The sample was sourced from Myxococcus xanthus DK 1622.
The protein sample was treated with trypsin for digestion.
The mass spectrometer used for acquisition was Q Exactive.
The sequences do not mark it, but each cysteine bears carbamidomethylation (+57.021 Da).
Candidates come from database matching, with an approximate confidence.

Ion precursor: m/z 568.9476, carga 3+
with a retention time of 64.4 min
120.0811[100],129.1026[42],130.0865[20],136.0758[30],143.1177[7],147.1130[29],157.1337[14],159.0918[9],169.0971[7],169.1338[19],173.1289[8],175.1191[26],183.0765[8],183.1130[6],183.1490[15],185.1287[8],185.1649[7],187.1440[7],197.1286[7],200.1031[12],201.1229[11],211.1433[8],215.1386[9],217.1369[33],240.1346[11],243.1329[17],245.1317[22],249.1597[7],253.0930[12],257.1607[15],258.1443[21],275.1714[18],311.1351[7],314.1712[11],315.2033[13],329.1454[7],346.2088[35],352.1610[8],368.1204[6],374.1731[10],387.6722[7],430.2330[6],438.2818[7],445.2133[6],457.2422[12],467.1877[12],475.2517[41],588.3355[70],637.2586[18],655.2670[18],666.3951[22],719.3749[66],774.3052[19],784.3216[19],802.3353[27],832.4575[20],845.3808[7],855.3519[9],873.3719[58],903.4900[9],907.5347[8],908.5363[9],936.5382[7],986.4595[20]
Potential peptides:
#1 VDHDSTFALMLEAQK 99%
Modifications: none
Calculated monoisotopic mass: 1703.8189 Da
Protein: Glutathione synthetase (gshB, Q1DGC3)
Residues: 18-32
Organism: Myxococcus xanthus
Observed mass: 1703.821 Da
Residues the ladder does not order: V1-H3, S5-T6
Peak labels:
120.0811,imm F
129.1026,y(1)-H2O+
130.0865,y(1)-NH3+
147.1130,y(1)+
157.1337,int(AL-CO)
185.1287,int(AL)
200.1031,int(AQ)
215.1386,int(LE-CO)
217.1369,int(LM-CO)
243.1329,int(LE)
245.1317,int(LM)
253.0930,int(DH)
257.1607,y(2)-H2O+
258.1443,y(2)-NH3+
275.1714,y(2)+
311.1351,int(EAQ-H2O)
314.1712,int(LEA)
329.1454,int(EAQ)
346.2088,y(3)+
352.1610,b(3)+
368.1204,int(DHD)
374.1731,int(MLE)
445.2133,int(MLEA)
457.2422,y(4)-H2O+
467.1877,b(4)+
475.2517,y(4)+
588.3355,y(5)+
637.2586,b(6)-H2O+
655.2670,b(6)+
719.3749,y(6)+
784.3216,b(7)-H2O+
802.3353,b(7)+
832.4575,y(7)+
845.3808,a(8)+
873.3719,b(8)+
903.4900,y(8)+
986.4595,b(9)+